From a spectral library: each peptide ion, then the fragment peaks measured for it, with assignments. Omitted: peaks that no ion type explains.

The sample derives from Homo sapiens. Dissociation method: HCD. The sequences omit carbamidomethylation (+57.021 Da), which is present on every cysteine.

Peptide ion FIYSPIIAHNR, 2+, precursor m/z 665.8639
pic 110.071 / 16 imm(H)
pic 120.080 / 79 imm(F)
pic 136.075 / 39 imm(Y)
pic 157.097 / 3 int SP-CO
pic 175.118 / 13 y1
pic 183.148 / 15 int PI-CO
pic 185.091 / 3 int SP
pic 199.180 / 6 int II-CO
pic 209.103 / 3 int AH
pic 211.143 / 10 int PI
pic 223.107 / 7 int YS-CO
pic 227.175 / 2 int II
pic 233.164 / 100 a2
pic 249.159 / 3 int IY-CO
pic 251.104 / 12 int YS
pic 261.159 / 41 b2
pic 272.134 / 2 y2-NH3
pic 277.152 / 2 int IY
pic 289.161 / 5 y2
pic 298.174 / 3 int SPI
pic 324.228 / 2 int PII
pic 364.186 / 1 int IYS
pic 406.215 / 2 b3-H2O
pic 409.192 / 4 y3-NH3
pic 410.741 / 25 y7 2+
pic 424.221 / 6 b3
pic 426.219 / 10 y3
pic 454.257 / 8 y8 2+
pic 480.229 / 3 y4-NH3
pic 493.241 / 2 b4-H2O
pic 497.256 / 25 y4
pic 511.253 / 3 b4
pic 535.789 / 2 y9 2+
pic 593.312 / 3 y5-NH3
pic 610.340 / 26 y5
pic 723.424 / 9 y6
pic 803.447 / 6 y7-NH3
pic 820.476 / 73 y7
pic 907.508 / 34 y8
pic 1052.557 / 3 y9-H2O
pic 1070.570 / 53 y9
Assignment confidence: very strong, 99%